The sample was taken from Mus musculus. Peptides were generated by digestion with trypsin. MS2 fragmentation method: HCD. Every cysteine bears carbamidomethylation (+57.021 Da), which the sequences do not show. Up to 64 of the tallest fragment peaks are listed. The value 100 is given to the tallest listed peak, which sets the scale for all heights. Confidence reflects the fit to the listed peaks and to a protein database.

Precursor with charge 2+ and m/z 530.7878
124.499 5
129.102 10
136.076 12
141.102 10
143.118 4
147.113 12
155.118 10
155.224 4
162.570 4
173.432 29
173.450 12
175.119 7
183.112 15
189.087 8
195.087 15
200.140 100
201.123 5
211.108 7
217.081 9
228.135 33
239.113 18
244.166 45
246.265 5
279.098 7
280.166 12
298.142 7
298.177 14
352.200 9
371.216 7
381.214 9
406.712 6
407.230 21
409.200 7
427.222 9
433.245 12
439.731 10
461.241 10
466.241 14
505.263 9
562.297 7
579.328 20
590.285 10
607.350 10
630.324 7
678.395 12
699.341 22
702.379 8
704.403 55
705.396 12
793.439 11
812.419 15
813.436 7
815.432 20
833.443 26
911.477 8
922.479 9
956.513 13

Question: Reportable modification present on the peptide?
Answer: Nope.

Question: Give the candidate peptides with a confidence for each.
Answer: NIEPSLYPK - 99%

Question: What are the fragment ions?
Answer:
147.11 → y1
244.17 → y2
407.23 → y3
607.35 → y5
704.40 → y6
833.44 → y7
228.14 → b2
129.10 → y1-H2O
815.43 → y7-H2O
211.11 → b2-NH3
200.14 → a2
183.11 → SL-H2O internal
201.12 → SL internal
280.17 → PSL-H2O internal
298.18 → PSL internal
427.22 → IEPS internal
461.24 → PSLY internal
136.08 → Y immonium

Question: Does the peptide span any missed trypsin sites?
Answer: No.

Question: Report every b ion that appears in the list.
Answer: b2.

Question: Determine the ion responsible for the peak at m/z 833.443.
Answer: m/z 833.443 = y7; the last 7 residues (EPSLYPK), charge 1+.

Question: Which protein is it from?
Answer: RNA polymerase II-associated protein 3 (Rpap3, Q9D706), residues 567 to 575.